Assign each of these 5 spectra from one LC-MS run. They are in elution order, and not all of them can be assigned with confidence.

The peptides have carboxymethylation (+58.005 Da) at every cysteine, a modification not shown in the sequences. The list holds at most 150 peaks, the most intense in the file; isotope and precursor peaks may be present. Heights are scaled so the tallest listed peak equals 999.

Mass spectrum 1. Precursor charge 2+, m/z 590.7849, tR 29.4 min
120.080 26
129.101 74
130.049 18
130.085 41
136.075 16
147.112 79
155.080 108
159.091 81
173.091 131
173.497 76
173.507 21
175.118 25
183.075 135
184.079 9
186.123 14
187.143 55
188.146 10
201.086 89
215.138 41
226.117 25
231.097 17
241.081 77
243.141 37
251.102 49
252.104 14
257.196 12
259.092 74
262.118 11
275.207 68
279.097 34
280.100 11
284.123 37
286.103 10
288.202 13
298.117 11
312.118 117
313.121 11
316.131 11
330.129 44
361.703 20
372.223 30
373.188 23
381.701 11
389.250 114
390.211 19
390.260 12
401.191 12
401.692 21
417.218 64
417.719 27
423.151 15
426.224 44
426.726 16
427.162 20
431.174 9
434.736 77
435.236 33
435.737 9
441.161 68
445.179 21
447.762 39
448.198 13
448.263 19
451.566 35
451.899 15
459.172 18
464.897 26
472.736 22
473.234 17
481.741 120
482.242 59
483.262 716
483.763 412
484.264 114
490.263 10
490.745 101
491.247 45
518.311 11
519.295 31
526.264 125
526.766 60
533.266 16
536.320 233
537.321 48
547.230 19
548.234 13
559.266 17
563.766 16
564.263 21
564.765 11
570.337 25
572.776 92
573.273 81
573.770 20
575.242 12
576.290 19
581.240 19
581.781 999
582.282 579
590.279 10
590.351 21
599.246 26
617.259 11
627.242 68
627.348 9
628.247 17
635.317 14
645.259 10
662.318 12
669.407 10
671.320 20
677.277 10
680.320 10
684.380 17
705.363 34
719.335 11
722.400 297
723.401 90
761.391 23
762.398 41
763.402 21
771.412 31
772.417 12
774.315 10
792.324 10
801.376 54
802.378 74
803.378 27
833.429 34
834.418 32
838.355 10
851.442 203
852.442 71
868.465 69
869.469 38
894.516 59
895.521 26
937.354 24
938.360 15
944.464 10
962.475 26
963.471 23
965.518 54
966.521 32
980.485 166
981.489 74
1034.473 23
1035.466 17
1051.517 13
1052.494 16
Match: EAEEWFNKK (confidence 0.99)
Molecular formula: C54H77N13O17; Mass error: -0.7 ppm; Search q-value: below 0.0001
Fragment ions: 147.112 (y1 +K) | 275.207 (y2 +K) | 389.250 (y3 +N) | 536.320 (y4 +F) | 722.400 (y5 +W) | 361.703 (y5(2+)) | 851.442 (y6 +E) | 426.224 (y6(2+)) | 980.485 (y7 +E) | 490.745 (y7(2+)) | 1051.517 (y8 +A) | 526.264 (y8(2+)) | 201.086 (b2 +EA) | 330.129 (b3 +E) | 459.172 (b4 +E) | 792.324 (b6 +WF) | 129.101 (y1-H2O) | 130.085 (y1-NH3) | 257.196 (y2-H2O) | 372.223 (y3-NH3) | 518.311 (y4-H2O) | 519.295 (y4-NH3) | 705.363 (y5-NH3) | 833.429 (y6-H2O) | 834.418 (y6-NH3) | 417.218 (y6-H2O(2+)) | 962.475 (y7-H2O) | 481.741 (y7-H2O(2+)) | 183.075 (b2-H2O) | 312.118 (b3-H2O) | 441.161 (b4-H2O) | 627.242 (b5-H2O) | 774.315 (b6-H2O) | 173.091 (a2) | 431.174 (a4) | 581.781 (parent-H2O(2+)) | 231.097 (int EE-CO) | 241.081 (int EE-H2O) | 259.092 (int EE) | 262.118 (int FN) | 298.117 (int EW-H2O) | 316.131 (int EW) | 390.211 (int FNK) | 448.198 (int WFN) | 576.290 (int WFNK) | 120.080 (imm F) | 159.091 (imm W) | 184.079 (b2-H2O M+1) | 313.121 (b3-H2O M+1) | 417.719 (y6-H2O(2+) M+1) | 426.726 (y6(2+) M+1) | 482.242 (y7-H2O(2+) M+1) | 491.247 (y7(2+) M+1) | 526.766 (y8(2+) M+1) | 537.321 (y4 M+1) | 582.282 (parent-H2O(2+) M+1) | 628.247 (b5-H2O M+1) | 723.401 (y5 M+1) | 852.442 (y6 M+1) | 963.471 (y7-H2O M+1) | 981.489 (y7 M+1)
Probably co-isolated: TLPPSGPQNLR (2+), giving 175.118 (y1) | 215.138 (b2) | 288.202 (y2) | 684.380 (y6) | 771.412 (y7) | 868.465 (y8) | 965.518 (y9)

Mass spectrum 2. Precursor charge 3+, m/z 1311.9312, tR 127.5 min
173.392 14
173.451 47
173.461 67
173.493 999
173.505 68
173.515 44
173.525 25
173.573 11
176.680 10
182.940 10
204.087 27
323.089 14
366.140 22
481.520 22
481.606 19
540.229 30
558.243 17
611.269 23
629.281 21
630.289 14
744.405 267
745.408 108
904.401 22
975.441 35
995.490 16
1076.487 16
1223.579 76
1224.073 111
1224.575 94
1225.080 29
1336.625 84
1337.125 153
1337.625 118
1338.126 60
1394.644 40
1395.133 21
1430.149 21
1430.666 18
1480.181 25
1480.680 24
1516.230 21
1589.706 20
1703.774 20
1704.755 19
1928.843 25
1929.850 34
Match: EIEDAAQFATADPEPPLEELGYHIYCNDPPFEVR (confidence 0.60) / anything else (confidence 0.40)
Fragment ions: 744.405 (y6) | 1223.579 (y20(2+)) | 1336.625 (y22(2+) +PE) | 1480.181 (y25(2+) +TAD) | 558.243 (b5) | 629.281 (b6 +A) | 904.401 (b8 +QF) | 975.441 (b9 +A) | 1076.487 (b10 +T) | 540.229 (b5-H2O) | 611.269 (b6-H2O) | 630.289 (b6 M+1) | 745.408 (y6 M+1) | 1224.073 (y20(2+) M+1) | 1224.575 (y20(2+) M+2) | 1225.080 (y20(2+) M+3) | 1337.125 (y22(2+) M+1) | 1337.625 (y22(2+) M+2) | 1338.126 (y22(2+) M+3) | 1480.680 (y25(2+) M+1)

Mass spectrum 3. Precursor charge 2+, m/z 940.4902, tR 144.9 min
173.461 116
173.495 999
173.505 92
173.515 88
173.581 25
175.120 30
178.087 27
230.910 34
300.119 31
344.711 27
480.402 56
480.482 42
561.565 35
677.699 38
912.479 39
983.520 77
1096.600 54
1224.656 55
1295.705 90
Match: VSPDSVAQLAFQMAFLR (confidence 0.90)
Molecular formula: C85H134N22O24S; Mass error: -0.2 ppm; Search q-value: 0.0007
Fragment ions: 175.120 (y1 +R) | 912.479 (y7) | 983.520 (y8 +A) | 1096.600 (y9 +L) | 1224.656 (y10 +Q) | 1295.705 (y11 +A)

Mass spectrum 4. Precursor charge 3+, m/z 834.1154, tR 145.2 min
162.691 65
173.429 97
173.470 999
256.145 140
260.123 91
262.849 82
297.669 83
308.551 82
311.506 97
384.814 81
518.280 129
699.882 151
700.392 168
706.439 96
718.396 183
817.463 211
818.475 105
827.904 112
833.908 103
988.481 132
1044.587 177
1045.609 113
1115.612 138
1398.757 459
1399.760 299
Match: AVNSVASTTGTLPWANLVSILEEK (confidence 0.90)
Molecular formula: C111H182N28O37; Mass error: +0.9 ppm; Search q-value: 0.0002
Fragment ions: 518.280 (y4) | 718.396 (y6 +SI) | 817.463 (y7 +V) | 1044.587 (y9 +NL) | 1398.757 (y12 +PWA) | 699.882 (y12(2+)) | 260.123 (int AST) | 1399.760 (y12 M+1)

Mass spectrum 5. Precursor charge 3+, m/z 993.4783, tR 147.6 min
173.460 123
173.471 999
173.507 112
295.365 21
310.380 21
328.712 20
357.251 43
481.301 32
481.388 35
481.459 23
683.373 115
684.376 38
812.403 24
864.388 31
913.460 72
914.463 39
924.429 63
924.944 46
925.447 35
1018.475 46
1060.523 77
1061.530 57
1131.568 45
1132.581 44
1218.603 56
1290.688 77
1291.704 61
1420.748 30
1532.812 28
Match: DDGLEDLLFLPSGTTDASAFTEPNDPLK (confidence 0.90)
Molecular formula: C131H200N30O49; Mass error: +1.7 ppm; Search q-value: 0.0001
Fragment ions: 357.251 (y3 +PLK) | 683.373 (y6 +PND) | 812.403 (y7 +E) | 913.460 (y8 +T) | 1060.523 (y9 +F) | 1218.603 (y11 +SA) | 924.429 (y18(2+)) | 1018.475 (b9) | 1131.568 (b10 +L) | 684.376 (y6 M+1) | 914.463 (y8 M+1) | 1061.530 (y9 M+1) | 1132.581 (b10 M+1)

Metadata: The material is from Sus scrofa. Vocal fold dECM made by NaCl lysis, nuclease and isopropanol washes, then cryomilling. Lysates run as a single stacking gel band, reduced with DTT, alkylated with iodoacetic acid, trypsin digested. Nano-LC C18 3 h gradient, Orbitrap Fusion, HCD top speed. Experimental condition: material: vocal fold; treatment: native (not decellularized). Digestion: trypsin. Acquisition was done on Orbitrap Fusion.